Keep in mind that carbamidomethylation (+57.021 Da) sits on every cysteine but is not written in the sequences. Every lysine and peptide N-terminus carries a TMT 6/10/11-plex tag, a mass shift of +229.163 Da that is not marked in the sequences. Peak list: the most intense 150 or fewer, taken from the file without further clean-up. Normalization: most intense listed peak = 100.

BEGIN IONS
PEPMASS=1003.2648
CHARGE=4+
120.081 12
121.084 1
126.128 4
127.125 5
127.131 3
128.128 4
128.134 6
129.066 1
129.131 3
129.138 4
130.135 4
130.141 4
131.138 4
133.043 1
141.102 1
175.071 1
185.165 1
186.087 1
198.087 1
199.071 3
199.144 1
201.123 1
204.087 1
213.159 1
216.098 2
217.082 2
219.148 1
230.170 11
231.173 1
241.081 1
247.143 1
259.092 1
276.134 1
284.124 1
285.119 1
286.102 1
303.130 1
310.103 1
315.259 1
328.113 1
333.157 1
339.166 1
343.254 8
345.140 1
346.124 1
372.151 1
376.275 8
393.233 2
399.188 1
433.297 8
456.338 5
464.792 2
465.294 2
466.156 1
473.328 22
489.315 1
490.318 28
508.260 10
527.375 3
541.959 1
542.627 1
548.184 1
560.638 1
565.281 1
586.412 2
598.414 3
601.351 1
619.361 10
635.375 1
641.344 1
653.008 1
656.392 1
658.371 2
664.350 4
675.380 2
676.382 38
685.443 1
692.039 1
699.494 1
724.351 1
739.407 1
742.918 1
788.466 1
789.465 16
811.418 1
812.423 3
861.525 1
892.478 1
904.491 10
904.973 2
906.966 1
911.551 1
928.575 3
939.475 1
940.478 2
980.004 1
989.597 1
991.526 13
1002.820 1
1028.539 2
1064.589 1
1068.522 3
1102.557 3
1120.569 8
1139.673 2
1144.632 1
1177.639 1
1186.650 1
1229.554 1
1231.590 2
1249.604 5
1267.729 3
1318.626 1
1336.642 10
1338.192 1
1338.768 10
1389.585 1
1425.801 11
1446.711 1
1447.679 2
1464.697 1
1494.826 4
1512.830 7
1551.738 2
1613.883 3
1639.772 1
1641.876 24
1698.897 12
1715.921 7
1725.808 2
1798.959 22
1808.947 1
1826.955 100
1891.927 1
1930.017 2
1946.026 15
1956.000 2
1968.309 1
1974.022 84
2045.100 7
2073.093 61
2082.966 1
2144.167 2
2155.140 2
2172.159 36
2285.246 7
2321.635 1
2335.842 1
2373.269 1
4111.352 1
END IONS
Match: LIAASSRPNQASSEGQFVVLSSSQSEESDLGEGGK (0.99)
PTMs: only the fixed ones | Monoisotopic mass: 4009.0282 Da | Intensity explained: 89% | Bond coverage: 32 of 34 | Source protein: DCC-interacting protein 13-alpha (APPL1, Q9UKG1) | Organism: Homo sapiens | Neutral mass: 4009.030 Da
Fragment matches:
120.08 imm(F)
121.08 imm(F) iso1
126.13 tag reporter
127.13 tag reporter
127.13 tag reporter
128.13 tag reporter
128.13 tag reporter
129.13 tag reporter
129.14 tag reporter
130.14 tag reporter
130.14 tag reporter
131.14 tag reporter
175.07 internal SS
185.17 internal VL-CO
186.09 internal GQ
198.09 internal SQ-H2O
199.07 internal SE-H2O
199.14 internal VV
201.12 internal LS
213.16 internal VL
216.10 internal SQ
217.08 internal SE
219.15 internal FV-CO
230.17 cleaved tag
231.17 cleaved tag iso1
241.08 internal EE-H2O
247.14 internal FV
259.09 internal EE
276.13 internal QF
285.12 internal SSQ-H2O
303.13 internal SSQ
315.26 a1
328.11 internal SEE-H2O
333.16 internal GQF
343.25 b1
345.14 internal QSE
346.12 internal SEE
376.28 y1
433.30 y2
456.34 b2
464.79 b7^2
465.29 b7^2 iso1
490.32 y3
527.38 b3
598.41 b4
601.35 y4-H2O
619.36 y4
658.37 y5-H2O
676.38 y5
685.44 b5
789.47 y6
904.49 y7
904.97 b16-H2O^2
911.55 b7-NH3
928.58 b7
991.53 y8
1028.54 b18-NH3^2
1102.56 y9-H2O
1120.57 y9
1139.67 b9
1177.64 b21-H2O^2
1186.65 b21^2
1231.59 y10-H2O
1249.60 y10
1267.73 b10
1318.63 y11-H2O
1336.64 y11
1338.77 b11
1425.80 b12
1447.68 y12-NH3
1464.70 y12
1494.83 b13-H2O
1512.83 b13
1551.74 y13
1613.88 a14
1641.88 b14
1698.90 b15
1725.81 y15
1798.96 a16
1808.95 b16-H2O
1826.96 b16
1946.03 a17
1956.00 b17-H2O
1974.02 b17
2045.10 a18
2073.09 b18
2144.17 a19
2155.14 b19-NH3
2172.16 b19
2285.25 b20

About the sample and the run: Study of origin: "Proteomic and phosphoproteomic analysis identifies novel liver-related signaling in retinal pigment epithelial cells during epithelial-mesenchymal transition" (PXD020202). Species sampled: Homo sapiens. The sample: strain: hiPSC-derived retinal pigment epithelium (from IMR-90 fibroblast iPSCs); material: cells. Proteins were cut into peptides with trypsin. The mass spectrometer used for acquisition was Q Exactive. Where isotope peaks gave a fragment's charge, it was converted to its singly charged m/z.